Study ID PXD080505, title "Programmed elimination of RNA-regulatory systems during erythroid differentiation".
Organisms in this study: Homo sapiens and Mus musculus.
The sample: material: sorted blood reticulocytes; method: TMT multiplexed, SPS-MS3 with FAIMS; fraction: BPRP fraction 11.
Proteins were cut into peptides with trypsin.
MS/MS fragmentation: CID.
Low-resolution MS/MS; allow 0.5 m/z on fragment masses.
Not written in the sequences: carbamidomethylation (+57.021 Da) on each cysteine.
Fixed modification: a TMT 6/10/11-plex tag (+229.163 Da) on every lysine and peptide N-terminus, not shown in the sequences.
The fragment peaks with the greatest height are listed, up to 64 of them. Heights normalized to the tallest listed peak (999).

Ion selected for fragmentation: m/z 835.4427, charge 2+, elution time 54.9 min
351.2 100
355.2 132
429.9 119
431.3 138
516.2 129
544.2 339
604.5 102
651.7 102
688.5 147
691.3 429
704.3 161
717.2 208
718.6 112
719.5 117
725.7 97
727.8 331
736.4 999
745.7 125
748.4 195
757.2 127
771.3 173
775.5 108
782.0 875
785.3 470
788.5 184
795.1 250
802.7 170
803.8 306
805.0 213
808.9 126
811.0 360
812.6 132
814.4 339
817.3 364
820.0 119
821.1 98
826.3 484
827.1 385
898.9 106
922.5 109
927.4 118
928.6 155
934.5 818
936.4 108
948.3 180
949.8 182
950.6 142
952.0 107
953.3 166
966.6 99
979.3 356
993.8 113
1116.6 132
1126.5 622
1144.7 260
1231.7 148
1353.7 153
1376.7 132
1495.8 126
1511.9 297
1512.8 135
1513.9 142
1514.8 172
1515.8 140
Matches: {"SNLFGGEPLSYTR": "99%"}
Modifications: only the fixed ones
Molecular formula: C72[13C]4H117N18[15N]O23
Calculated monoisotopic mass: 1668.8674 Da
Share of listed intensity explained: 39%
Bond coverage: 9 of 12
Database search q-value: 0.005
Termini: one end was not made by the enzyme
Order taken from the database: G6-E7, P8-L9, Y11-T12
Assigned peaks: 736.4 is y6; 934.5 is b7; 1126.5 is y10; 826.3 is precursor-H2O^2; 691.3 is b4; 979.3 is y9; 544.2 is b3; 1144.7 is b9; 748.4 is b5; 788.5 is b6-NH3; 1353.7 is y12; 1231.7 is b10; 431.3 is b2; 1376.7 is b11-H2O; 516.2 is a3; 1495.8 is b12; 922.5 is y8